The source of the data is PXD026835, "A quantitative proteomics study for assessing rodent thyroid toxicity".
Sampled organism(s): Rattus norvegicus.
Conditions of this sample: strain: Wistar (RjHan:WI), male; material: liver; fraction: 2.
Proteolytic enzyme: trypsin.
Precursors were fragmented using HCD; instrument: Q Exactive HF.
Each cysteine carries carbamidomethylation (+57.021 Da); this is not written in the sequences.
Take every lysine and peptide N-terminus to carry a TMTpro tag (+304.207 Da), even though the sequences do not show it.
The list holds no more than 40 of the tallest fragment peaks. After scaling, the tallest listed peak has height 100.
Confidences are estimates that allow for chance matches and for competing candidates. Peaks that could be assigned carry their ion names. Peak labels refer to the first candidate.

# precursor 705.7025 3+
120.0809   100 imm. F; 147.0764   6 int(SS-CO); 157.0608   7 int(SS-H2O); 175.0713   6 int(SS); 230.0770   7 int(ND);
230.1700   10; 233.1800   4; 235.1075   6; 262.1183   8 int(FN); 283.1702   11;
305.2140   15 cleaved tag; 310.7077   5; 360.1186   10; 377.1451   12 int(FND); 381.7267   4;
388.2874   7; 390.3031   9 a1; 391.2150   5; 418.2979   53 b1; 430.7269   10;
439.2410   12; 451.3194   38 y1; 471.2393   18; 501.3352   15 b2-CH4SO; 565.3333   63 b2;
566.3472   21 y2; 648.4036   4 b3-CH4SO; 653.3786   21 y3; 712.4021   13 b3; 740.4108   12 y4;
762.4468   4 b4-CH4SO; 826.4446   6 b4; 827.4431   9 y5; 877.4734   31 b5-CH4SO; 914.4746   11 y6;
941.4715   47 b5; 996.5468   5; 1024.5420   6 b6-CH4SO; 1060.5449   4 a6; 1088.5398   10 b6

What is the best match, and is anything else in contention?
LM[Oxidation]FNDFLSSSSDK
How sure: confident